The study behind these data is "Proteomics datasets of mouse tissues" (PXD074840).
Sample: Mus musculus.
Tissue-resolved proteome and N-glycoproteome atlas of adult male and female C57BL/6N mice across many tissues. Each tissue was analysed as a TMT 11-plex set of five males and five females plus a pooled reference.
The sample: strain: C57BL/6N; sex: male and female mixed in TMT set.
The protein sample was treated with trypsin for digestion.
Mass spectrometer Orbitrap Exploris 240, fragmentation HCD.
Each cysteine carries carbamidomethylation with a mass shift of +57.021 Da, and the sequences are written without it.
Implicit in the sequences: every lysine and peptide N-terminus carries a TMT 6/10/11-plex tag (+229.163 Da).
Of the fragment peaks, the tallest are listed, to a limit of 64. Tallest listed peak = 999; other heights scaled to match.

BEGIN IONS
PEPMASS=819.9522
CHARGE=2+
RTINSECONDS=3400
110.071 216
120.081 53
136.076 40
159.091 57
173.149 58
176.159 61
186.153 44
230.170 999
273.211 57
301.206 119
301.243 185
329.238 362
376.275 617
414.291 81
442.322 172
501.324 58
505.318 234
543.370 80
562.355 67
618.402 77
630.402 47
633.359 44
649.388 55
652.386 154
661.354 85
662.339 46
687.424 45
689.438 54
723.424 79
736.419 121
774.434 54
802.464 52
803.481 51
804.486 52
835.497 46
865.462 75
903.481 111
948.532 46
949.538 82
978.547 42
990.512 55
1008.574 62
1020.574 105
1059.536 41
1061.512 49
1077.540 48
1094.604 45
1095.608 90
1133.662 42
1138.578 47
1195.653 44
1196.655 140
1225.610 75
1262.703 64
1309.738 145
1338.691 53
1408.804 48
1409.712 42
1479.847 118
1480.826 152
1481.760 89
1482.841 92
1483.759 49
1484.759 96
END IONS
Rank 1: ALSCLESSWK [almost certain]
Molecular formula: C67[13C]8H121N15[15N]2O21S
Precursor error: +2.8 ppm
Explained intensity: 44%
Bonds covered: 9 of 9
Observed mass: 1637.890 Da
Annotation: 159.091 (Imm-W), 230.170 (whole tag), 273.211 (a1), 301.206 (b1), 376.275 (y1), 414.291 (b2), 501.324 (b3), 562.355 (y2), 633.359 (a4), 649.388 (y3), 661.354 (b4), 736.419 (y4), 774.434 (b5), 865.462 (y5), 903.481 (b6), 978.547 (y6), 990.512 (b7), 1059.536 (b8-H2O), 1077.540 (b8), 1138.578 (y7), 1225.610 (y8), 1338.691 (y9)